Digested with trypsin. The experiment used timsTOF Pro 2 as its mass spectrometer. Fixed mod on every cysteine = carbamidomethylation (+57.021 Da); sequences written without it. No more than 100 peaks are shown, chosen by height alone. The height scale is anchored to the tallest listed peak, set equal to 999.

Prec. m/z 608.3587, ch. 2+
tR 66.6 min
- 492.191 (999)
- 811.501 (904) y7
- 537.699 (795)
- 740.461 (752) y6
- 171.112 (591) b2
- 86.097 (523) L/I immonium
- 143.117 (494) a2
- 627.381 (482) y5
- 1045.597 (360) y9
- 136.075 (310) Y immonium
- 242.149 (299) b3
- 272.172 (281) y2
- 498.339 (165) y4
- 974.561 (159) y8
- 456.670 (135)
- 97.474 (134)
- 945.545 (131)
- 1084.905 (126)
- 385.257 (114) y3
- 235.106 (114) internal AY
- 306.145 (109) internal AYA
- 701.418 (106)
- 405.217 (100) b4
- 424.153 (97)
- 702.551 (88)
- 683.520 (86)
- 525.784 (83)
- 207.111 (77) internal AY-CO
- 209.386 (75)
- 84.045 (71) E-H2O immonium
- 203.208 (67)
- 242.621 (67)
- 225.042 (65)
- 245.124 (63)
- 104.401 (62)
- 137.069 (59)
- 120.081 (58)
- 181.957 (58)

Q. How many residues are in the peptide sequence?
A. Its length is 11 residues.

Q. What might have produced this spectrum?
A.
  AVAYALEIIPR (confidence 0.99)

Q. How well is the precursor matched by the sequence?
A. Theoretical m/z = 608.3584, thus error = +0.4 ppm.

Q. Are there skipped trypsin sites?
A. No missed sites.

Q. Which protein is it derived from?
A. T-complex protein 1 subunit gamma (GSPATT00026308001, A0EF94), residues 439 to 449 (shared; other genes: 3).

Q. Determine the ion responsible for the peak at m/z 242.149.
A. Peak at m/z 242.149, assigned b3: the first 3 residues (AVA), charge 1+.